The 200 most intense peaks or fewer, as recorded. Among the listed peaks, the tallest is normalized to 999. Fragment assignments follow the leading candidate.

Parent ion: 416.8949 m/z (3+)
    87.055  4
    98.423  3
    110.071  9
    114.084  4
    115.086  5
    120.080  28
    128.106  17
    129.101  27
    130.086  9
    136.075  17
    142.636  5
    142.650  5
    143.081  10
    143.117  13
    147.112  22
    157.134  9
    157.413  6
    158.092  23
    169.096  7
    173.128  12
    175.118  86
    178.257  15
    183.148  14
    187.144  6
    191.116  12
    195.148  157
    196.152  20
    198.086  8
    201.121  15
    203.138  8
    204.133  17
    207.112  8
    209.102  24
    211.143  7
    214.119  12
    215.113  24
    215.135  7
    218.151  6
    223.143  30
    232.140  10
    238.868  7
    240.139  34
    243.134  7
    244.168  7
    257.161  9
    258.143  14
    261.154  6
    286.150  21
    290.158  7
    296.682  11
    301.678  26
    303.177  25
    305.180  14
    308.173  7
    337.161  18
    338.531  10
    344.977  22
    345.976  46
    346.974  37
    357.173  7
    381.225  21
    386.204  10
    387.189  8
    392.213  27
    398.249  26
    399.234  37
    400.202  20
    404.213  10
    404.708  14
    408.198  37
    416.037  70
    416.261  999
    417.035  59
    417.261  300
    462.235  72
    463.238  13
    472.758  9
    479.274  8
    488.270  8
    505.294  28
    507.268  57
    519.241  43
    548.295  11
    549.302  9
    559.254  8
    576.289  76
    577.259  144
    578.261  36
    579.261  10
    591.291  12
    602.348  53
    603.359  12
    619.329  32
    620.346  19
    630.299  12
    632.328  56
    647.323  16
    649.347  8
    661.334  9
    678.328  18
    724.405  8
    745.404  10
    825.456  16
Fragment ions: 147.112 y1; 204.133 y2; 305.180 y3; 392.213 y4; 505.294 y5; 602.348 y6; 301.678 y6++; 576.289 b5; 647.323 b6; 129.101 y1-H2O; 130.086 y1-NH3; 488.270 y5-NH3; 559.254 b5-NH3; 630.299 b6-NH3; 548.295 a5; 619.329 a6; 87.055 imm N; 120.080 imm F
Plausible peptides: {"RFTGNAPLSTGK": 0.99}
Modifications: none
Chemical formula: C54H89N17O17
Theoretical neutral mass: 1247.6622 Da
Precursor mass error: +0.5 ppm
Share of listed intensity explained: 12%
Bonds covered: 7 of 11
Observed mass: 1247.663 Da
Order not fixed by the main ion series: R1-N5
Likely co-fragmented peptide: AQHAVILDQEK (3+, m/z 417.89): 337.161 b3; 404.213 y3; 408.198 b4; 507.268 b5; 519.241 y4; 620.346 b6; 745.404 y6

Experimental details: Conditions of this sample: organism: Saccharomyces cerevisiae. Proteins were proteolysed with trypsin. Method used for fragmentation: HCD.